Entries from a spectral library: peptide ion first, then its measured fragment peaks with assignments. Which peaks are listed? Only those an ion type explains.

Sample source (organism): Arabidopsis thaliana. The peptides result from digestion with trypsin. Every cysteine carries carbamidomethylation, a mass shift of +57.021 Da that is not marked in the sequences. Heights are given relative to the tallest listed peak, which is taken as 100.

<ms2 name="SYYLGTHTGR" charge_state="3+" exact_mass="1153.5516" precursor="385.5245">
<Mz>157.108 158.091 175.118 223.107 232.140 235.627 314.662 333.187 362.197 371.205 470.248 571.299 628.318 741.398</Mz>
<ab>5 6 100 59 4 6 12 6 9 9 10 5 35 7</ab>
<label>"y1-H2O" "y1-NH3" "y1" "a2" "y2" "y4²⁺" "y6²⁺" "y3" "y7-H2O²⁺" "y7²⁺" "y4" "y5" "y6" "y7"</label>
</ms2>
Assignment confidence: 0.99

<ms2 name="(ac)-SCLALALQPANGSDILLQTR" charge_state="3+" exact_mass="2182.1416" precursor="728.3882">
<Mz>157.134 169.098 175.120 185.129 242.151 256.167 272.072 274.124 276.168 283.142 290.082 298.213 313.189 340.165 345.161 369.251 375.173 403.167 404.228 426.273 474.205 517.313 542.225 549.805 587.290 630.398 633.853 634.344 642.853 658.328 697.878 706.880 707.378 743.485 771.409 858.508 945.542 1002.567 1099.586 1116.606 1187.645 1266.689 1267.667 1284.697 1395.724</Mz>
<ab>7 6 6 18 16 13 59 3 11 11 28 6 10 4 3 9 6 70 24 4 88 36 12 3 51 42 7 17 59 42 24 4 5 21 8 21 12 26 4 37 12 10 15 100 6</ab>
<label>"int. LA-CO" "int. PA" "y1" "int. LA" "int. LQ" "int. ALA" "b2-H2O" "int. CL" "y2" "int. PAN" "b2" "int. LAL" "int. ALQ" "int. PANG" "int. CLA" "int. LALA" "a3" "b3" "y3" "int. LALQ" "b4" "y4" "int. PANGSD" "y10-H2O²⁺" "b5" "y5" "y12-H2O²⁺" "y12-NH3²⁺" "y12²⁺" "b6" "y13-H2O²⁺" "y13²⁺" "y13²⁺ iso1" "y6" "b7" "y7" "y8" "y9" "y10-NH3" "y10" "y11" "y12-H2O" "y12-NH3" "y12" "y13-NH3"</label>
</ms2>
Assignment confidence: 0.99

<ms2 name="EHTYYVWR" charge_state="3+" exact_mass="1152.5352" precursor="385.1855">
<Mz>159.091 175.119 249.095 267.109 344.170 350.146 361.198 368.155 460.266 513.208 531.211 694.280</Mz>
<ab>14 45 11 22 15 42 100 25 49 13 10 12</ab>
<label>"immonium W" "y1" "b2-H2O" "b2" "y2-NH3" "b3-H2O" "y2" "b3" "y3" "b4-H2O" "b4" "b5"</label>
</ms2>
Assignment confidence: 0.99

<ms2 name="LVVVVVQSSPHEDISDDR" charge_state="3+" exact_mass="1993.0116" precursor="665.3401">
<Mz>158.093 171.149 175.118 185.164 199.144 213.159 228.135 290.146 298.212 312.228 411.296 542.237 605.286 684.788 693.299 742.833 792.369 841.899 891.434 1083.468 1257.538 1385.592</Mz>
<ab>13 37 59 100 39 96 13 41 30 37 29 28 18 33 44 79 93 62 63 73 44 25</ab>
<label>"y1-NH3" "int. VV-CO" "y1" "a2" "int. VV" "b2" "int. VQ" "y2" "int. VVV" "b3" "b4" "y9²⁺" "y5" "y12-NH3²⁺" "y12²⁺" "y13²⁺" "y14²⁺" "y15²⁺" "y16²⁺" "y9" "y11" "y12"</label>
</ms2>
Assignment confidence: 0.90